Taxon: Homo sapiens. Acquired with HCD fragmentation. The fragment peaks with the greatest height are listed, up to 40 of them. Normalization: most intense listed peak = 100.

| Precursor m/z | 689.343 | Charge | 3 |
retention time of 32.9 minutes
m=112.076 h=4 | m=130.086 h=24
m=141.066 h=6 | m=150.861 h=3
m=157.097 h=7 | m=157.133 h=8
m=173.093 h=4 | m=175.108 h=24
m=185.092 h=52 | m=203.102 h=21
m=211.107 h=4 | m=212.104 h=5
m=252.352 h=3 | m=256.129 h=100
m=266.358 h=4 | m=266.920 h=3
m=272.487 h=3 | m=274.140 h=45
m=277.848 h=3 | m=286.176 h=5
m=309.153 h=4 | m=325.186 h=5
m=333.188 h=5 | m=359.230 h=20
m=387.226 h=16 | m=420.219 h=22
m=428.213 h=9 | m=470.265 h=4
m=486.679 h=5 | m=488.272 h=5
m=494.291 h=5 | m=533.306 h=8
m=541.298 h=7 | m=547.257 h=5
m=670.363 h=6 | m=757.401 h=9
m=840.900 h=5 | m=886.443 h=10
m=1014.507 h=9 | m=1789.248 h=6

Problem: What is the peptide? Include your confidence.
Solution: TTAITATATGYQESHLSSAR
Est. probability: 0.99

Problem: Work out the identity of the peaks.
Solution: {"y3 +SAR": 333.188, "y4 +S": 420.219, "y5 +L": 533.306, "y6 +H": 670.363, "y7 +S": 757.401, "y8 +E": 886.443, "y9 +Q": 1014.507, "b2 +TT": 203.102, "b3 +A": 274.140, "b4 +I": 387.226, "b5 +T": 488.272, "b2-H2O": 185.092, "b3-H2O": 256.129, "b5-H2O": 470.265, "b6-H2O": 541.298, "a2": 175.108, "a4": 359.230, "internal-TA": 173.093, "internal-TAI": 286.176}

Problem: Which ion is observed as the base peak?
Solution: It is b3-H2O at m/z 256.129: the first 3 residues (TTA), charge 1+ after loss of water.

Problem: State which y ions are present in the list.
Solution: y3, y4, y5, y6, y7, y8 and y9.